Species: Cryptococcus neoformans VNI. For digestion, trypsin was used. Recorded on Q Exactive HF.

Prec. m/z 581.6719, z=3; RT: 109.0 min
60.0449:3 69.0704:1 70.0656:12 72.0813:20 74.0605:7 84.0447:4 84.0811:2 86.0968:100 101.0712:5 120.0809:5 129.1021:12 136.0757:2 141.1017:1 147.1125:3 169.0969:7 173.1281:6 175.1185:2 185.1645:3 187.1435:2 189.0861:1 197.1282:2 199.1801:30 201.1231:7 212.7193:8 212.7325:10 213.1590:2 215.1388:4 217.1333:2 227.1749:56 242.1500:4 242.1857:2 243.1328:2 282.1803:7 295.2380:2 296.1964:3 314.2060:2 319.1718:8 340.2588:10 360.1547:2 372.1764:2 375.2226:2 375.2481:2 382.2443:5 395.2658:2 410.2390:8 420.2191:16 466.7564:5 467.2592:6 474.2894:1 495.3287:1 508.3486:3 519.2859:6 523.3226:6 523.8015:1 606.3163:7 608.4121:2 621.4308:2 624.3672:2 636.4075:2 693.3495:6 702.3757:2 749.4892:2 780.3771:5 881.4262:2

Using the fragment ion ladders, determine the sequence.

The precursor ion (m/z 581.6719, charge 3+) has a neutral mass of 1741.994 Da.

The y ladder begins at 19.018 (water plus a proton) and is read from the C-terminus:
y1 175.1185: +156.1007 = R
y3 319.1718: +144.0533 = a gap (could be G + S, in either order)
y4 420.2191: +101.0473 = T
y5 519.2859: +99.0668 = V
y6 606.3163: +87.0304 = S
y7 693.3495: +87.0332 = S
y8 780.3771: +87.0276 = S
y9 881.4262: +101.0491 = T
MH+ exceeds the last y ion by 861.57, corresponding to an unassigned stretch

b ladder as read from the N-terminus, with a proton (1.007) as the base:
b2 227.1749: +226.1676 = a mass that would fit L/I + L/I
b3 340.2588: +113.0839 = L/I
b5 508.3486: +168.0898 = a gap (could be A + P, in either order)
b6 621.4308: +113.0822 = L/I
b7 749.4892: +128.0584 = Q

The complement of y 881.4262 lies 113.09 from b 749.4892: L/I

What the steps support is [gap 226.1676]L[gap 168.0898]LQLTSSSVT[gap 144.0533]R; they leave the rest open. Read L as L or I.

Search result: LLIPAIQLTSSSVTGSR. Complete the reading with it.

- LL: calculated 226.168, observed 226.1676
- PA: calculated 168.090, observed 168.0898
- GS: calculated 144.053, observed 144.0533
The whole peptide comes to 1741.994 Da, against 1741.994 measured.

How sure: secure
Fragment ions: y1 175.1185 | y3 319.1718 | y4 420.2191 | y5 519.2859 | y6 606.3163 | y7 693.3495 | y8 780.3771 | y9 881.4262 | y14 2+ 702.3757 | b2 227.1749 | b3 340.2588 | b5 508.3486 | b6 621.4308 | b7 749.4892 | a2 199.1801 | PA-CO internal 141.1017 | PA internal 169.0969 | VT-CO internal 173.1281 | LT-CO internal 187.1435 | TS internal 189.0861 | LT-H2O internal 197.1282 | VT internal 201.1231 | LT internal 215.1388 | IQ internal 242.1500 | IPA internal 282.1803 | LIPA internal 395.2658 | PAIQ internal 410.2390 | PAIQL internal 523.3226 | PAIQLT internal 624.3672 | S immonium 60.0449 | P immonium 70.0656 | V immonium 72.0813 | T immonium 74.0605 | Q-NH3 immonium 84.0447 | L/I immonium 86.0968 | Q immonium 101.0712